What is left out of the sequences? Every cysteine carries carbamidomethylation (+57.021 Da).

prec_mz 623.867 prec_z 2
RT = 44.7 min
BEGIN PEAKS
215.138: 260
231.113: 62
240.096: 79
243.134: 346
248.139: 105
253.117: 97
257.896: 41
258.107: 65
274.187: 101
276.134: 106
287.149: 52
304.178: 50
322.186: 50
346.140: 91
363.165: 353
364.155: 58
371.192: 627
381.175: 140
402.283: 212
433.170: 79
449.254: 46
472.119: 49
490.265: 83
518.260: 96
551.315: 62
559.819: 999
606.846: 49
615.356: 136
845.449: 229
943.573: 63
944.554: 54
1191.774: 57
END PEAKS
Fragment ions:
287.149 → b2-NH3
304.178 → b2
402.283 → y3
615.356 → p-NH3++
845.449 → b7
943.573 → y8
Plausible peptides:
1. FRDVVVEVRK, 0.60
Measured neutral mass: 1245.719 Da

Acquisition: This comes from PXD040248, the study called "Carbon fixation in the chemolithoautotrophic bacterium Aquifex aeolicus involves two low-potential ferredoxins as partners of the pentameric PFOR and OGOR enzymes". The biological material was derived from Aquifex aeolicus. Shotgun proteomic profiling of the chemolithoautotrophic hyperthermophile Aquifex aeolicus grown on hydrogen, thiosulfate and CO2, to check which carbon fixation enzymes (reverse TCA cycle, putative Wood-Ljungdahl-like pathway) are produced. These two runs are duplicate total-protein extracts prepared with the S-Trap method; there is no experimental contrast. Experimental condition: strain: VF5; material: cells; medium: SME mineral medium with H2/CO2 and thiosulfate; time: late exponential phase; extract: soluble fraction. The proteins had been digested by trypsin. Data were collected with HCD fragmentation on Q Exactive.